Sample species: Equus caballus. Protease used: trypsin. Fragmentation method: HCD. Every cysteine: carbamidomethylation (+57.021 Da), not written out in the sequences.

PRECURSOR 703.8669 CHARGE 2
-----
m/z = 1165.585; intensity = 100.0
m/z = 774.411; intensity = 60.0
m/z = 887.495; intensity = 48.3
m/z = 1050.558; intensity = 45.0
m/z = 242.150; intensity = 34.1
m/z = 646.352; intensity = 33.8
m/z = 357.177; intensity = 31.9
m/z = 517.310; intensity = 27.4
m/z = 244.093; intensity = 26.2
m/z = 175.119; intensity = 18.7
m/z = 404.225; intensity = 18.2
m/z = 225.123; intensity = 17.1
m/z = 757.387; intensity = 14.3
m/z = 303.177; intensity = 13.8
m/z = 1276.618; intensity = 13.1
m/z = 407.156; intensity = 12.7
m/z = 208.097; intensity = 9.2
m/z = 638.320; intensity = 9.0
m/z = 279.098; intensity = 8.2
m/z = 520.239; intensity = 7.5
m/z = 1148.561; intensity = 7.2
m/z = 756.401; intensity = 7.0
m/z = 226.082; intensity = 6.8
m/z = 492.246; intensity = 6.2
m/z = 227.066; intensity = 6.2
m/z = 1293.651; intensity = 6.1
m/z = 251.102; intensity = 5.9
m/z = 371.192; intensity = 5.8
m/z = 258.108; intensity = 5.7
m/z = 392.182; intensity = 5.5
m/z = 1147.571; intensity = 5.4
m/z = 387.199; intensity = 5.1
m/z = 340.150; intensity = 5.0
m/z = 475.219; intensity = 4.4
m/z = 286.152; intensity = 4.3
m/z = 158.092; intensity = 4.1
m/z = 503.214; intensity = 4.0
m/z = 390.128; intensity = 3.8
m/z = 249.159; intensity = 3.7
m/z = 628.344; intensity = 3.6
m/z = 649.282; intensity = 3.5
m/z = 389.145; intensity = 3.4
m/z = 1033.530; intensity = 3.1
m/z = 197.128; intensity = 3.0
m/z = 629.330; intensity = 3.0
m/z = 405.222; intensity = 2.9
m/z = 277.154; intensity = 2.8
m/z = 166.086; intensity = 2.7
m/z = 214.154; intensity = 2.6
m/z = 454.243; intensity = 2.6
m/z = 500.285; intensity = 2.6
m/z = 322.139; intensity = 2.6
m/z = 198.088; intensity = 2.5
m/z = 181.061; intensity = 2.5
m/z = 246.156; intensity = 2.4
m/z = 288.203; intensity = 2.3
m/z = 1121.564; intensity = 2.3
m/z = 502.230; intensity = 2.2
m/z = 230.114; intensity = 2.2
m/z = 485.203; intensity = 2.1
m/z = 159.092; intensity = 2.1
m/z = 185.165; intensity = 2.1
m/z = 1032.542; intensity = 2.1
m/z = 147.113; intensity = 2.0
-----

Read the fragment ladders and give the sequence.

A neutral mass of 1405.719 Da follows from the precursor at m/z 703.8669 with charge 2+.

y ladder (C-terminus first), start = water + proton (19.018):
y1 175.119: +156.101 = R
y2 246.156: +71.037 = A
y3 303.177: +57.021 = G
y4 404.225: +101.048 = T
y5 517.310: +113.085 = L/I
y6 646.352: +129.042 = E
y7 774.411: +128.059 = Q
y8 887.495: +113.084 = L/I
y9 1050.558: +163.063 = Y
y10 1165.585: +115.027 = D
y11 1293.651: +128.066 = Q
Gap between the last y ion and the whole peptide (MH+): 113.08 = L/I

The b ladder begins at 1.007 (a proton) and is read from the N-terminus:
b2 242.150: +241.143 = perhaps L/I + Q (order unknown)
b3 357.177: +115.027 = D
b4 520.239: +163.062 = Y

Matched peptide: IQDYLQELTGAR. Calculated mass: 1405.720 Da. Note that the steps do not separate L from I.

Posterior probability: 99%
Ions assigned:
ion	m/z
y1+	175.119
y2+	246.156
y3+	303.177
y4+	404.225
y5+	517.310
y6+	646.352
y7+	774.411
y8+	887.495
y9+	1050.558
y10+	1165.585
y11+	1293.651
b2+	242.150
b3+	357.177
b4+	520.239
y1-NH3+	158.092
y3-NH3+	286.152
y4-NH3+	387.199
y5-NH3+	500.285
y6-H2O+	628.344
y6-NH3+	629.330
y7-H2O+	756.401
y7-NH3+	757.387
y9-H2O+	1032.542
y9-NH3+	1033.530
y10-H2O+	1147.571
y10-NH3+	1148.561
y11-NH3+	1276.618
y11-H2O++	638.320
b2-NH3+	225.123
b3-NH3+	340.150
b4-H2O+	502.230
b4-NH3+	503.214
a2+	214.154
a4+	492.246
internal TGA	230.114
internal QD	244.093
internal YL-CO	249.159
internal DY-CO	251.102
internal QE	258.108
internal YL	277.154
internal DY	279.098
internal LQE	371.192
internal DYL	392.182
internal QDY	407.156